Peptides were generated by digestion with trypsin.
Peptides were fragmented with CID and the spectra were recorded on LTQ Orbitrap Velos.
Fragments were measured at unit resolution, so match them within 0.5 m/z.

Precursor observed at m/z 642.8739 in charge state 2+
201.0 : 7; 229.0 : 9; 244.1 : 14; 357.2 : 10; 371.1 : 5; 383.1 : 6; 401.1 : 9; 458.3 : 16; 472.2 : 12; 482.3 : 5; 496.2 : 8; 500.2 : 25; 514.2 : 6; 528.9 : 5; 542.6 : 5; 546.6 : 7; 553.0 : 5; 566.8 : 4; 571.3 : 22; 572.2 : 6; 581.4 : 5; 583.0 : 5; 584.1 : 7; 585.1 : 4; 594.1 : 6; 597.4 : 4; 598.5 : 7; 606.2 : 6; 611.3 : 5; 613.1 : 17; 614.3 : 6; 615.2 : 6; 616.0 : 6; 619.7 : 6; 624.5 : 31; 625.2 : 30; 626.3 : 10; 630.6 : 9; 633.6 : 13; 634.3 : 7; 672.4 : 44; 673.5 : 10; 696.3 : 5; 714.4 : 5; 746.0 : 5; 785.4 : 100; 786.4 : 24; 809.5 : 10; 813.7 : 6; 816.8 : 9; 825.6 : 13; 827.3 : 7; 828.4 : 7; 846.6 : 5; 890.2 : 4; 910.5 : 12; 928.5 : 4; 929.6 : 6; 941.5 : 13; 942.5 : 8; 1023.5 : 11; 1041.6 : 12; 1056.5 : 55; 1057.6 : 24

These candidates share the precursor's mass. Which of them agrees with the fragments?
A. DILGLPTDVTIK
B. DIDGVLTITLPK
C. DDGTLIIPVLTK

B
Matched b and y ion counts: 6 for A, 18 for B and 3 for C.

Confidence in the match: 0.99
Annotated peaks:
244.1	y2+
357.2	y3+
458.3	y4+
571.3	y5+
672.4	y6+
785.4	y7+
941.5	y9+
1056.5	y10+
528.9	y10++
229.0	b2+
401.1	b4+
500.2	b5+
714.4	b7+
827.3	b8+
928.5	b9+
1041.6	b10+
383.1	b4-H2O+
482.3	b5-H2O+
696.3	b7-H2O+
809.5	b8-H2O+
910.5	b9-H2O+
1023.5	b10-H2O+
201.0	a2+
472.2	a5+
572.2	y5+ isotope
673.5	y6+ isotope
786.4	y7+ isotope
942.5	y9+ isotope
1057.6	y10+ isotope